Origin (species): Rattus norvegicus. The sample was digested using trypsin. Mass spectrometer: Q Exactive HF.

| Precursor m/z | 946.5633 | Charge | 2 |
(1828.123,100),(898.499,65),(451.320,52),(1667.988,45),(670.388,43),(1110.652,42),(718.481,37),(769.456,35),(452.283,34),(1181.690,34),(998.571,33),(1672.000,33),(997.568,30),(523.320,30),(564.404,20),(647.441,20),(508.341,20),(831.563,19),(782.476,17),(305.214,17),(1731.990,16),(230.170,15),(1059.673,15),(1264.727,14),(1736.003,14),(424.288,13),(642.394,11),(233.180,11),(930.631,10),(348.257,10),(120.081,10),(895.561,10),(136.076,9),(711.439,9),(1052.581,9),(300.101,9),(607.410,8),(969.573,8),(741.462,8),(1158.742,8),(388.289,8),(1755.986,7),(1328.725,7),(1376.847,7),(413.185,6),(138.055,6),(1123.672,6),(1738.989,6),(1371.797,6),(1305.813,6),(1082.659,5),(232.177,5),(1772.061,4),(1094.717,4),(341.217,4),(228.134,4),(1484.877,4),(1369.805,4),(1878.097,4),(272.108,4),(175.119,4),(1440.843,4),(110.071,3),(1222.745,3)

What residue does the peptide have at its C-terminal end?
Lysine, symbol K.

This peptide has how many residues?
11 residues.

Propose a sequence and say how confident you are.
(+304.21)-FAFVEVIAM(+15.99)IK(+304.21) 0.99

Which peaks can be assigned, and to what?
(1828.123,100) ?,(898.499,65) b5,(451.320,52) y1,(1667.988,45) ?,(670.388,43) b3,(1110.652,42) b7,(718.481,37) y4-CH4SO,(769.456,35) b4,(452.283,34) b1,(1181.690,34) b8,(998.571,33) b6 isotope,(1672.000,33) ?,(997.568,30) b6,(523.320,30) b2,(564.404,20) y2,(647.441,20) y3-CH4SO,(508.341,20) ?,(831.563,19) y5-CH4SO,(782.476,17) y4,(305.214,17) whole tag,(1731.990,16) ?,(230.170,15) ?,(1059.673,15) y7-CH4SO,(1264.727,14) b9-CH4SO,(1736.003,14) ?,(424.288,13) a1,(642.394,11) a3,(233.180,11) ?,(930.631,10) y6-CH4SO,(348.257,10) ?,(120.081,10) immonium F,(895.561,10) y5,(136.076,9) ?,(711.439,9) y3,(1052.581,9) ?,(300.101,9) ?,(607.410,8) ?,(969.573,8) a6,(741.462,8) a4,(1158.742,8) y8-CH4SO,(388.289,8) ?,(1755.986,7) ?,(1328.725,7) b9,(1376.847,7) y10-CH4SO,(413.185,6) ?,(138.055,6) ?,(1123.672,6) y7,(1738.989,6) ?,(1371.797,6) ?,(1305.813,6) y9-CH4SO,(1082.659,5) a7,(232.177,5) ?,(1772.061,4) ?,(1094.717,4) ?,(341.217,4) ?,(228.134,4) ?,(1484.877,4) ?,(1369.805,4) y9,(1878.097,4) ?,(272.108,4) ?,(175.119,4) ?,(1440.843,4) y10,(110.071,3) ?,(1222.745,3) y8

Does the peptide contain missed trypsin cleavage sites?
No site was missed.

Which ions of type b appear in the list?
b1, b2, b3, b4, b5, b6, b7, b8 and b9.

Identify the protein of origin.
Cytoplasmic FMR1-interacting protein (Cyfip2, A0A0G2JT63), residues 448 to 458.

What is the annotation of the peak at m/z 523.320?
m/z 523.320 is b2: the first 2 residues (FA), charge 1+.